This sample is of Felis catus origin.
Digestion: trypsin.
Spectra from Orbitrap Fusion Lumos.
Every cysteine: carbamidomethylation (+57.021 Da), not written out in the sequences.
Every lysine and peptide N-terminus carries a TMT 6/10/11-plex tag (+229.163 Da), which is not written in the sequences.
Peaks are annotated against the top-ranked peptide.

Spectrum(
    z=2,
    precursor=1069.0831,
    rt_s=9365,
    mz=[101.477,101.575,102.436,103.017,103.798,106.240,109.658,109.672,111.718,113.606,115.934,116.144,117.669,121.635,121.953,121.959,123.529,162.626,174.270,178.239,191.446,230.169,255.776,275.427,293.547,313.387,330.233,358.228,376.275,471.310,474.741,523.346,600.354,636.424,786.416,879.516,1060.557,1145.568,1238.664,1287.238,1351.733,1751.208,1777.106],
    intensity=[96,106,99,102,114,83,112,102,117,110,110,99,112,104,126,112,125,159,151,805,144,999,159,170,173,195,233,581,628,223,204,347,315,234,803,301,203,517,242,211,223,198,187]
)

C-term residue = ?
Lysine (K)

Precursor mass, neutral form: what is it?
That works out to 2136.152 Da: (m/z − 1.00728) × 2.

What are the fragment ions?
y1 +K (376.275), y2 +F (523.346), y3 +I (636.424), y5 +NE (879.516), y8 +MDI (1238.664), y9 +I (1351.733), b1 +Q (358.228), b2 +L (471.310), b3 +E (600.354), b5 +AD (786.416), b8 +IMD (1145.568), a1 (330.233), prec-NH3(2+) (1060.557), cleaved tag (230.169)

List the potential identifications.
QLEADIMDINEIFK
Probability: 99%

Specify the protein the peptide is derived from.
Syntaxin-7 (STX7, A0ABI7XL53), residues 204 to 217.